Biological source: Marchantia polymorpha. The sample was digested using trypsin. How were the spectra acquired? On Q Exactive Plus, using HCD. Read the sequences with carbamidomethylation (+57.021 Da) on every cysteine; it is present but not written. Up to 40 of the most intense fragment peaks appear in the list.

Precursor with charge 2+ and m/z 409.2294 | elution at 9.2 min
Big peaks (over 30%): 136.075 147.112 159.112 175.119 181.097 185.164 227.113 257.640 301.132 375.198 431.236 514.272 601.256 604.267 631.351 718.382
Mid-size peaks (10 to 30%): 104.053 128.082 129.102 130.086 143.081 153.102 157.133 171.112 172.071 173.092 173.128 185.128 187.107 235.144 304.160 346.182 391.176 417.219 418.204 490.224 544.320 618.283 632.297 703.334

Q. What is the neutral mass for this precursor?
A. Evaluating 2 × (m/z − 1.00728) gives 816.444 Da.

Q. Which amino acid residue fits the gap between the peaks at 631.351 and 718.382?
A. Gap of 87.031 observed, consistent with residue mass 87.032 for serine (S).

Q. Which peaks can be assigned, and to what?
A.
  175.12 y1
  431.24 y3
  544.32 y4
  631.35 y5
  718.38 y6
  187.11 b2
  159.11 a2

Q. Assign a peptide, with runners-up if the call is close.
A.
  VSSLQQR (confidence 99%)

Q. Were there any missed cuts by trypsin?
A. Count: 0.